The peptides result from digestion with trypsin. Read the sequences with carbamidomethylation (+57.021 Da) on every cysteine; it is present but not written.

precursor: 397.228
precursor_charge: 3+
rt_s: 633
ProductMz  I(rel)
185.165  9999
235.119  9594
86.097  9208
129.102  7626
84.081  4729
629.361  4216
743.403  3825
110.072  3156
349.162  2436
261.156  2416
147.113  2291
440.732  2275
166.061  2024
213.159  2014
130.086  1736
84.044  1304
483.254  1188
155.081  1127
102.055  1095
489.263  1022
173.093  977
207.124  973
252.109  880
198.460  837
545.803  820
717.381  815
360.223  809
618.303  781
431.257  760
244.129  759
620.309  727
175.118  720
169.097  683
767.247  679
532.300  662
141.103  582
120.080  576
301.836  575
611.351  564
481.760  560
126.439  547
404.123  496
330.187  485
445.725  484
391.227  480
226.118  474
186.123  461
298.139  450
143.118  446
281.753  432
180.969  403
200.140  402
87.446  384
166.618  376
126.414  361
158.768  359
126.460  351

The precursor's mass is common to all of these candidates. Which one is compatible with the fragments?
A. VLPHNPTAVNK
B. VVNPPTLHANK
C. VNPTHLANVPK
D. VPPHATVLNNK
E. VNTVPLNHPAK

Candidate A: VLPHNPTAVNK. The b and y ions that match come to 11 for A, 3 for B, 2 for C, 3 for D and 2 for E.

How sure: confident
Peaks accounted for:
y1	147.113
y2	261.156
y3	360.223
y4	431.257
y5	532.300
y6	629.361
y7	743.403
y8(2+)	440.732
y9(2+)	489.263
y10(2+)	545.803
b2	213.159
y1-18	129.102
y1-17	130.086
y2-17	244.129
y6-18	611.351
a2	185.165
precursor-18(3+)	391.227
int. TA-18	155.081
int. TA	173.093
int. PH-28	207.124
int. PH	235.119
int. HN	252.109
int. PHN	349.162
int. PTAVN	483.254
imm. K-17	84.081
imm. L/I	86.097
imm. H	110.072